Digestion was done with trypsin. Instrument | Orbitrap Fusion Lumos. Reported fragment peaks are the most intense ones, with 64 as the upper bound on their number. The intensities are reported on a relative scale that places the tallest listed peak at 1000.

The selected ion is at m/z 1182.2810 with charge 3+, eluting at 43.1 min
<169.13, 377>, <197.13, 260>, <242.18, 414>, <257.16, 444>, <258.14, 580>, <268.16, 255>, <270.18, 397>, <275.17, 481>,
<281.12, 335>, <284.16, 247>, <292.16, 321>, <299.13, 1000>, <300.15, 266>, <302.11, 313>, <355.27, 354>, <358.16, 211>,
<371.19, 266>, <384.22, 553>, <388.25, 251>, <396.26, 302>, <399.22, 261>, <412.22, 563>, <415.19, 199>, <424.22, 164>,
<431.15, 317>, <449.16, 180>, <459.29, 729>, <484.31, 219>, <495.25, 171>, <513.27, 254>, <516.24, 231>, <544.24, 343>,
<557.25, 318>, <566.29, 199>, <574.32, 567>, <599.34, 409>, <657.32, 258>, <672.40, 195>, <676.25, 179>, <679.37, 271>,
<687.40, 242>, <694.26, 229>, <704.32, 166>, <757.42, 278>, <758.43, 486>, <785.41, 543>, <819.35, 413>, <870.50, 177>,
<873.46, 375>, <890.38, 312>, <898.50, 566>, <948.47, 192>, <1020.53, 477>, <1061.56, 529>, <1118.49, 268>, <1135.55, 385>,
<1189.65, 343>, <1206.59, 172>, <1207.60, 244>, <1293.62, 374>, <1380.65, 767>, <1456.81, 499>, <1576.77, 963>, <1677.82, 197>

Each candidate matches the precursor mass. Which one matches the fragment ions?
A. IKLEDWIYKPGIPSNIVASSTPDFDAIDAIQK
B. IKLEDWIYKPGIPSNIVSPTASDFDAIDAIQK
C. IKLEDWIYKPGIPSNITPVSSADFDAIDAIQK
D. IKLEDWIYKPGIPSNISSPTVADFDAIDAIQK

C fits best. Matched b and y ions per candidate: 19 for A, 20 for B, 23 for C and 20 for D.

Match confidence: firm
Annotated peaks:
275.17 → y2 +QK
388.25 → y3 +I
459.29 → y4 +A
574.32 → y5 +D
687.40 → y6 +I
758.43 → y7 +A
873.46 → y8 +D
1020.53 → y9 +F
1135.55 → y10 +D
1206.59 → y11 +A
1293.62 → y12 +S
1380.65 → y13 +S
1576.77 → y15 +PV
1677.82 → y16 +T
242.18 → b2 +IK
355.27 → b3 +L
484.31 → b4 +E
599.34 → b5 +D
785.41 → b6 +W
898.50 → b7 +I
1061.56 → b8 +Y
1189.65 → b9 +K
1456.81 → b12 +PGI
257.16 → y2-18
258.14 → y2-17
169.13 → b3-18^2
757.42 → a6
870.50 → a7
197.13 → PV internal
268.16 → PGI internal
281.12 → PSN-18 internal
284.16 → PVS internal
292.16 → YK internal
299.13 → PSN internal
300.15 → DAI internal
302.11 → DW internal
358.16 → LED internal
371.19 → PVSS internal
396.26 → KPGI internal
412.22 → IPSN internal
415.19 → DWI internal
431.15 → EDW internal
449.16 → ADFD internal
513.27 → PSNIT internal
544.24 → LEDW internal
557.25 → PVSSAD internal
566.29 → PGIPSN internal
1207.60 → y11 M+1